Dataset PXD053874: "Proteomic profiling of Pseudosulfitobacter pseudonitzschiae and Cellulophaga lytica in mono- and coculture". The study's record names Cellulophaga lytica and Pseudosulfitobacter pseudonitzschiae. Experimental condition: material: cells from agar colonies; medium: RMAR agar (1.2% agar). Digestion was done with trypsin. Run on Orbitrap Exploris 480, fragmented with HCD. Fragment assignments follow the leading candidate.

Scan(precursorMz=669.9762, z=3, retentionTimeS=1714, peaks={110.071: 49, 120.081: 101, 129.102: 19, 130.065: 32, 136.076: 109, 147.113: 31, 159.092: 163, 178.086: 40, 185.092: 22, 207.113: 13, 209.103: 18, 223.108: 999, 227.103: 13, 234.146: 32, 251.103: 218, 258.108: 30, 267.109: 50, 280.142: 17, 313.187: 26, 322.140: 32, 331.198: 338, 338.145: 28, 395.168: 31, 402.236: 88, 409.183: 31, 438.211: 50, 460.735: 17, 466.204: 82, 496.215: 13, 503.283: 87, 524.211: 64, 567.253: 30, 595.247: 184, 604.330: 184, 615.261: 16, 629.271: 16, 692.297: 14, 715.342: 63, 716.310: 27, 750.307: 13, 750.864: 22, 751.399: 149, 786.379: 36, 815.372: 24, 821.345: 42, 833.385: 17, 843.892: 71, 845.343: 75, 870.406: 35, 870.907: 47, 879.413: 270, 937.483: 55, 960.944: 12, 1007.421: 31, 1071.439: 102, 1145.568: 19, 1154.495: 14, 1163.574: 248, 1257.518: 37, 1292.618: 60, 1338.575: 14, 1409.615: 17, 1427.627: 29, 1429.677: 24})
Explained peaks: imm. H 110.071 | imm. F 120.081 | y1-H2O 129.102 | imm. Y 136.076 | y1 147.113 | imm. W 159.092 | int PS 185.092 | int AH 209.103 | a2 223.108 | int EP 227.103 | y2 234.146 | b2 251.103 | int ADA 258.108 | int HE 267.109 | int AAH 280.142 | y3-H2O 313.187 | b3 322.140 | y3 331.198 | int AHE 338.145 | int DAAH 395.168 | y4 402.236 | int AAHE 409.183 | y8-NH3²⁺ 460.735 | y5 503.283 | y6 604.330 | y12²⁺ 715.342 | y13²⁺ 750.864 | y7 751.399 | y14²⁺ 786.379 | y15²⁺ 843.892 | b8 845.343 | y16-H2O²⁺ 870.406 | y16-H2O²⁺ M+1 870.907 | y16²⁺ 879.413 | y8 937.483 | y17²⁺ 960.944 | b10 1071.439 | y10-H2O 1145.568 | y10 1163.574 | b11 1257.518 | y11 1292.618 | y12 1429.677
Matches:
1. SYADAAHEPEWFTTAPSK | very high
Formula: C91H126N22O30 | Mass error: +2.9 ppm | Protein match: acetyl-CoA C-acetyltransferase (Celly_2417, F0RHG8)